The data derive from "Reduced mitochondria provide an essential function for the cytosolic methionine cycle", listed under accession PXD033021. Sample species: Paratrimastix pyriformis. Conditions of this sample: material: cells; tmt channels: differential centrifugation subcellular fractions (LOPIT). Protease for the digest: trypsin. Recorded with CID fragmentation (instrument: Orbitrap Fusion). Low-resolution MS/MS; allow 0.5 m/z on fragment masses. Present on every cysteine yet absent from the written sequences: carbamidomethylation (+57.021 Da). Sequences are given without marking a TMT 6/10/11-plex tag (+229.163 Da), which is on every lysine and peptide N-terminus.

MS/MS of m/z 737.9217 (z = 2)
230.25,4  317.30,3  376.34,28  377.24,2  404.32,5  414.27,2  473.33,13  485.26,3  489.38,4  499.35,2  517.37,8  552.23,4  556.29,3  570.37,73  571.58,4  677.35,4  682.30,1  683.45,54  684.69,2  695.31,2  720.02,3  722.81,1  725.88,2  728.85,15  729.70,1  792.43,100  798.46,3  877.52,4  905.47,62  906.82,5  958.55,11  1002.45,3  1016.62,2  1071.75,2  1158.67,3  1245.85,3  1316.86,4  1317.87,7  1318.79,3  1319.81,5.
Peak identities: 317.30 is b1, 376.34 is y1 or a2, 404.32 is b2, 473.33 is y2, 489.38 is a3, 499.35 is b3-H2O, 517.37 is b3, 570.37 is y3, 677.35 is b4, 683.45 is y4, 728.85 is p-H2O++, 792.43 is b5, 798.46 is y5, 877.52 is a6, 905.47 is b6, 958.55 is y6, 1002.45 is b7, 1071.75 is y7, 1158.67 is y8
Candidate: SSICDIPPK
Posterior probability: 99%
Also possible: none found
Modifications: only the fixed ones | Theoretical neutral mass: 1473.8267 Da | Error: +1.5 ppm | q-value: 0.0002 | Precursor neutral mass: 1473.829 Da | Order taken from the database: P8-K9